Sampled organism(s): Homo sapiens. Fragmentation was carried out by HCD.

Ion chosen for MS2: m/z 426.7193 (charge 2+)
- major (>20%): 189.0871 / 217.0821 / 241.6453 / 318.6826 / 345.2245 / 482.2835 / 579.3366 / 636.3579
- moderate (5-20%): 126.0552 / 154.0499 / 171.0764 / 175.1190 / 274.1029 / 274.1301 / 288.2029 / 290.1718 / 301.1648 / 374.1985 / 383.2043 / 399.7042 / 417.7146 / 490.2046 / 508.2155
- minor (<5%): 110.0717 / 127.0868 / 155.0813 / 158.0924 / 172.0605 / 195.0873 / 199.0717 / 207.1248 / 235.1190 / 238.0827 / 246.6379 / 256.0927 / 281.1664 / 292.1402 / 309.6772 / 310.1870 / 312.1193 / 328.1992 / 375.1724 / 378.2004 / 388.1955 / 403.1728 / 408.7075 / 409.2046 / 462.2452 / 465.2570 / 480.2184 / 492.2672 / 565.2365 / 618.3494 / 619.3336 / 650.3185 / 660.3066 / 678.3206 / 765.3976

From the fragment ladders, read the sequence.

Precursor record: m/z 426.7193 | charge 2+ | neutral mass 851.424 Da.

The y ions, taken from the C-terminus, build up from water plus a proton (19.018):
y1 175.1190: +156.1012 = R
y2 288.2029: +113.0839 = L/I
y3 345.2245: +57.0216 = G
y4 482.2835: +137.0590 = H
y5 579.3366: +97.0531 = P
y6 636.3579: +57.0213 = G
y7 765.3976: +129.0397 = E
The last y ion falls 87.03 short of MH+, which corresponds to S

The b series goes from the N-terminus, and its starting value is a proton (1.007):
b2 217.0821: +216.0748 = possibly D + T, or E + S (order not shown)
b3 274.1029: +57.0208 = G
b5 508.2155: +234.1126 = possibly A + Y, or F + S, or H + P (order not shown)
b6 565.2365: +57.0210 = G
b7 678.3206: +113.0841 = L/I
Last b ion to MH+ minus water: 156.10 = R

The matched peptide reads SEGPHGLR and has a calculated mass of 851.425 Da. The ladders do not distinguish L from I.

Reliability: 99%
Annotated peaks: 110.0717 [immonium H]; 127.0868 [internal GP-CO]; 155.0813 [internal GP]; 158.0924 [y1-NH3]; 175.1190 [y1]; 189.0871 [a2]; 195.0873 [internal HG]; 199.0717 [b2-H2O]; 207.1248 [internal PH-CO]; 217.0821 [b2]; 235.1190 [internal PH]; 241.6453 [y4²⁺]; 256.0927 [b3-H2O]; 274.1029 [b3]; 288.2029 [y2]; 290.1718 [y5²⁺]; 292.1402 [internal GPH]; 318.6826 [y6²⁺]; 328.1992 [y3-NH3]; 345.2245 [y3]; 374.1985 [y7-H2O²⁺]; 383.2043 [y7²⁺]; 417.7146 [prec-H2O²⁺]; 465.2570 [y4-NH3]; 480.2184 [a5]; 482.2835 [y4]; 490.2046 [b5-H2O]; 508.2155 [b5]; 565.2365 [b6]; 579.3366 [y5]; 619.3336 [y6-NH3]; 636.3579 [y6]; 660.3066 [b7-H2O]; 678.3206 [b7]; 765.3976 [y7]